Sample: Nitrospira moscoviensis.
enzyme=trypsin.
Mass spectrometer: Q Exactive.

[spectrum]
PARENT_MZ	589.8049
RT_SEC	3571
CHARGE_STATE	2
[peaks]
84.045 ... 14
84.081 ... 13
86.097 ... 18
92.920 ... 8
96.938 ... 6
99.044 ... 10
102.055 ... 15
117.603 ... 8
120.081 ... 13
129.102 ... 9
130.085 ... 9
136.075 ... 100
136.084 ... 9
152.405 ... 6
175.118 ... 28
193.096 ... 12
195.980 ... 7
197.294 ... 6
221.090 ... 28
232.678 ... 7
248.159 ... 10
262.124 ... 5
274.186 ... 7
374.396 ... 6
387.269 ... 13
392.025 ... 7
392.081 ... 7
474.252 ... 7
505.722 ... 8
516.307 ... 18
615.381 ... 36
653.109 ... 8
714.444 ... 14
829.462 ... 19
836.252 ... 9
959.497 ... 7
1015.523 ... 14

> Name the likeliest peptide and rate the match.
YGEDVVELVR (99%)

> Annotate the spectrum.
y_1 = 175.12, y_2 = 274.19, y_3 = 387.27, y_4 = 516.31, y_5 = 615.38, y_6 = 714.44, y_7 = 829.46, y_9 = 1015.52, b_2 = 221.09, a_2 = 193.10, immonium E-18 = 84.05, immonium L/I = 86.10, immonium E = 102.06, immonium Y = 136.08

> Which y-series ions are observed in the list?
y1, y2, y3, y4, y5, y6, y7 and y9.